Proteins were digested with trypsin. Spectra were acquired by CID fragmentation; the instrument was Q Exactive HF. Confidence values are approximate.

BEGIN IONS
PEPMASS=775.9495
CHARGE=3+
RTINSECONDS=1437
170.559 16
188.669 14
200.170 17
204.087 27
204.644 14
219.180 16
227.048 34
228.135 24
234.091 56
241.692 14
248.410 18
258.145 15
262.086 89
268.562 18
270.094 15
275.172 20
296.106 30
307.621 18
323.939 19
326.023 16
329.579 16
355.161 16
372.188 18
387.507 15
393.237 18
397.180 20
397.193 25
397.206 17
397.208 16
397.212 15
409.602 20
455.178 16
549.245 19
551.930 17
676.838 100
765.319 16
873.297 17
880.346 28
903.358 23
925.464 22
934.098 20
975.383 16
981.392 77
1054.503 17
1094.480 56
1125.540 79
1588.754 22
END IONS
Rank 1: TC(cam)YDS(ph)EDSGHLTDSEC(cam)NQK
Reliability: low, 40%
Other possibilities: TC(cam)YDSEDS(ph)GHLTDSEC(cam)NQK (very low, 30%); TC(cam)Y(ph)DSEDSGHLTDSEC(cam)NQK (very low, 20%)
Same sequence; the site is what is uncertain.
Neutral mass: 2324.827 Da
Annotated peaks, assuming the first: 275.17 = y_2 +QK | 549.25 = y_4 +C(cam)N | 765.32 = y_6 +SE | 880.35 = y_7 +D | 981.39 = y_8 +T | 1094.48 = y_9 +L | 262.09 = b_2 +TC(cam) | 258.15 = y_2-17 | 372.19 = y_3-17 | 234.09 = a_2